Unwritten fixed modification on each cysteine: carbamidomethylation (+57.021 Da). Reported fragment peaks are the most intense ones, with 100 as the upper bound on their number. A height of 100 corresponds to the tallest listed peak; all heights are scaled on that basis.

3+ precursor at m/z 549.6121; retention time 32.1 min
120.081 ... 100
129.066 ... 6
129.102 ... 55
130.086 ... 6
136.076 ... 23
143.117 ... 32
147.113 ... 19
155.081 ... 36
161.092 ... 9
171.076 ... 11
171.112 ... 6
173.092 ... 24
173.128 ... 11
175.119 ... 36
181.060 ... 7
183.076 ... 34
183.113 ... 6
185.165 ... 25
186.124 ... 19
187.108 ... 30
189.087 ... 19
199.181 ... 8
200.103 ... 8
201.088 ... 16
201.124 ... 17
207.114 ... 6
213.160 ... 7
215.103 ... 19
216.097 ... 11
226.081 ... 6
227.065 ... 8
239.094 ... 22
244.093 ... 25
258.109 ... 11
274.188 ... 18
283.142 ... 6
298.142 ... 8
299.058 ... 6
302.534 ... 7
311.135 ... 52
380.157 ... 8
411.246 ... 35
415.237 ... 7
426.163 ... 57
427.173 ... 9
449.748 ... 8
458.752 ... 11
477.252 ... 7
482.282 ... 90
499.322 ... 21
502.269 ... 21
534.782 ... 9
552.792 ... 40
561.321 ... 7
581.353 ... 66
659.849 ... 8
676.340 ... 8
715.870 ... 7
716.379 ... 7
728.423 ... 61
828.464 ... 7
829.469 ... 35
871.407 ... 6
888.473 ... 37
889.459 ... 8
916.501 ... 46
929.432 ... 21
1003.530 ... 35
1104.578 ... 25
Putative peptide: EAQDVTSSTFVAHVR [99%]
Modifications: none
Calculated monoisotopic mass: 1645.8060 Da
Error: +5.1 ppm
Matched intensity: 70%
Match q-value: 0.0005
Source protein: Glutamine amidotransferase type-2 domain-containing protein (FRAAL6624, Q0RBD9)
Residues: 67-81
Organism: Frankia alni
Observed mass: 1645.814 Da
Fragment matches: y1 = 175.119; y2 = 274.188; y3 = 411.246; y4 = 482.282; y5 = 581.353; y6 = 728.423; y7 = 829.469; y7^2+ = 415.237; y8 = 916.501; y8^2+ = 458.752; y9 = 1003.530; y9^2+ = 502.269; y10 = 1104.578; y10^2+ = 552.792; y12^2+ = 659.849; b2 = 201.088; y8-H2O^2+ = 449.748; b2-H2O = 183.076; b3-H2O = 311.135; b4-H2O = 426.163; a2 = 173.092; internal VA-CO = 143.117; internal TS-CO = 161.092; internal TS-H2O = 171.076; internal VA = 171.112; internal VT-CO = 173.128; internal VT-H2O = 183.113; internal DV-CO = 187.108; internal TS = 189.087; internal AQ = 200.103; internal VT = 201.124; internal DV = 215.103; internal QD-CO = 216.097; internal QD = 244.093; immonium F = 120.081

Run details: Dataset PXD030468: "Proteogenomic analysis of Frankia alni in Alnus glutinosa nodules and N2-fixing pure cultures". Sample organism: Frankia alni. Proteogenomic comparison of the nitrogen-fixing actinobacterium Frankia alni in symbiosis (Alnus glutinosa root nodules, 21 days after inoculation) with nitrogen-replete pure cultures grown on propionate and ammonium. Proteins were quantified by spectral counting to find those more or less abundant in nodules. Pellets lysed in LDS buffer with bead-beating, short SDS-PAGE, single-band in-gel reduction, iodoacetamide alkylation and trypsin digestion. NanoLC C18 60 min gradient on a Q Exactive HF, Top20 data-dependent acquisition, spectral counting. Recorded for this sample: strain: ACN14a. The digesting enzyme was trypsin. The mass spectrometer used for acquisition was Q Exactive HF.